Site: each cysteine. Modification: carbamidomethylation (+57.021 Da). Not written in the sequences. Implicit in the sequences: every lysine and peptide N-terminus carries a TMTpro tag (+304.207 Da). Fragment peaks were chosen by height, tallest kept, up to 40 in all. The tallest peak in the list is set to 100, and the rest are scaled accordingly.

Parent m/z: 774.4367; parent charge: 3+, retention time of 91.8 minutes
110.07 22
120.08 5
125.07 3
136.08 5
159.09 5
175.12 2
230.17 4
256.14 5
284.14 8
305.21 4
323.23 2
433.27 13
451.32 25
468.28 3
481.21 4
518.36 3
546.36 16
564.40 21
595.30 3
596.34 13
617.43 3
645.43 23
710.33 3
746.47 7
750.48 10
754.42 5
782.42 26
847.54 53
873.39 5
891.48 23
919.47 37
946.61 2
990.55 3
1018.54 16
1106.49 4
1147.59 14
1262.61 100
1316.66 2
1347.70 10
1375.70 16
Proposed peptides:
  YQWHVEDLVPWIK - confident
Mods: only the fixed ones
Monoisotopic mass: 2320.2865 Da
Cleavages seen: 12 of 12
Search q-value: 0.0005
Source protein: Microtubule-actin cross-linking factor 1 (Macf1, D3ZHV2)
Organism: Rattus norvegicus
Order taken from the database: none
Assignments:
110.07  Imm-H
136.08  Imm-Y
159.09  Imm-W
256.14  int(PW-CO)
284.14  int(PW)
305.21  intact tag
451.32  y1
468.28  b1
481.21  int(HVED)
564.40  y2
596.34  b2
750.48  y3
754.42  a3
782.42  b3
847.54  y4
891.48  a4
919.47  b4
946.61  y5
990.55  a5
1018.54  b5
1147.59  b6
1262.61  b7
1347.70  a8
1375.70  b8

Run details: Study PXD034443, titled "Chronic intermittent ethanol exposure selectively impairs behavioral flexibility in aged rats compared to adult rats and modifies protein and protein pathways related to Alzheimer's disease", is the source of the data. Sample species: Rattus norvegicus. Recorded for this sample: material: hippocampus; time: young adult (8 weeks old at start); tmt mix: ethanol gavage and water gavage rats; fraction: 13. The proteins had been digested by trypsin. Data acquired on Q Exactive HF.